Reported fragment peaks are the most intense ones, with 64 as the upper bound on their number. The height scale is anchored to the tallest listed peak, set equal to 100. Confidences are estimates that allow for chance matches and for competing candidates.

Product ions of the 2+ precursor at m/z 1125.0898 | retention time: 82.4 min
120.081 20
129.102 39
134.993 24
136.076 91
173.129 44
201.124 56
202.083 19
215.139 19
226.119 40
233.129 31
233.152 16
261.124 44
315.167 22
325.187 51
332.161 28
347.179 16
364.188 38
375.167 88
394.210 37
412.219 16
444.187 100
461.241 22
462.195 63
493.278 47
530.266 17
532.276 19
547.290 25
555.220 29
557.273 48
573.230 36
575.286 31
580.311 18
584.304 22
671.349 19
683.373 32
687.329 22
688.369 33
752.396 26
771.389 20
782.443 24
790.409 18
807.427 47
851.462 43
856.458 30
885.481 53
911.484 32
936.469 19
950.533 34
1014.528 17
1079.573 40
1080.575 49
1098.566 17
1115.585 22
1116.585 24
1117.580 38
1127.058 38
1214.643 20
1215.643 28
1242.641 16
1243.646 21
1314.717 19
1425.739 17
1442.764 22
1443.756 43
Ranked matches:
#1 SIYPAPQVSTAVVEPYNSILT (prob. 99%)
Mods: none
Matched intensity: 46%
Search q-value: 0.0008
Residues whose order the peaks leave open: S1-I2, P6-V8, S9-A11, P15-I19, L20-T21
Fragment assignments:
m/z 136.076: Y immonium
m/z 375.167: int. PYN
m/z 201.124: b2
m/z 325.187: int. PQV
m/z 493.278: int. PAPQV
m/z 807.427: y7
m/z 173.129: a2
m/z 364.188: b3
m/z 1117.580: y10-NH3
m/z 394.210: int. PAPQ
m/z 688.369: int. PYNSIL
m/z 575.286: int. PYNSI
m/z 856.458: b8
m/z 332.161: int. YPA
m/z 1215.643: b12 iso1
m/z 1116.585: parent-NH3++
m/z 1115.585: b11
m/z 584.304: int. PQVSTA
m/z 461.241: b4
m/z 1442.764: b14
m/z 315.167: int. QVS
m/z 1214.643: b12
m/z 936.469: y8
m/z 532.276: b5
m/z 215.139: y2-H2O
m/z 580.311: int. PAPQVS
m/z 1425.739: b14-NH3
m/z 412.219: int. PQVS
m/z 233.152: y2

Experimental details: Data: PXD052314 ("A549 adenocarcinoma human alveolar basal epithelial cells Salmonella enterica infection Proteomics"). The study's record names Escherichia coli and Homo sapiens. Experimental condition: strain: A549; material: cells. No protease digestion was performed before the peptides were measured. The spectra come from Orbitrap Exploris 480, and fragmentation was by HCD.